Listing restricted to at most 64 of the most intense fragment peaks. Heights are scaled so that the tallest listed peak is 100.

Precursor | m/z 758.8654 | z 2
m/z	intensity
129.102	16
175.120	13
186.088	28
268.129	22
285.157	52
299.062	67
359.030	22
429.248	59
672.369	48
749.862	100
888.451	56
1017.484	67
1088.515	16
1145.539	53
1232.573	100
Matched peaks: 429.248 = y5 | 672.369 = y8 | 888.451 = y10 | 1017.484 = y11 | 1088.515 = y12 | 1145.539 = y13 | 1232.573 = y14 | 186.088 = b2 | 285.157 = b3 | 129.102 = y1-H2O | 268.129 = b3-NH3 | 749.862 = prec-H2O(2+)
Hits:
  QGVSGAETDSGVGGPAK (prob. 0.99)
Modified residues: none
Molecular formula: C61H101N19O26
Error: -0.2 ppm
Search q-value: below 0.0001
From protein: alpha,alpha-trehalose-phosphate synthase (UDP-forming) (LOC101267327, A0A3Q7I9T5)
Protein positions: 457-473
Species: Solanum lycopersicum
Observed mass: 1515.716 Da

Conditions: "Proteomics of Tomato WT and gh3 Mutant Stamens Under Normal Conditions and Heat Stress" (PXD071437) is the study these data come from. Sampled organism(s): Solanum lycopersicum. The proteins were cleaved with trypsin. Instrument used: Q Exactive.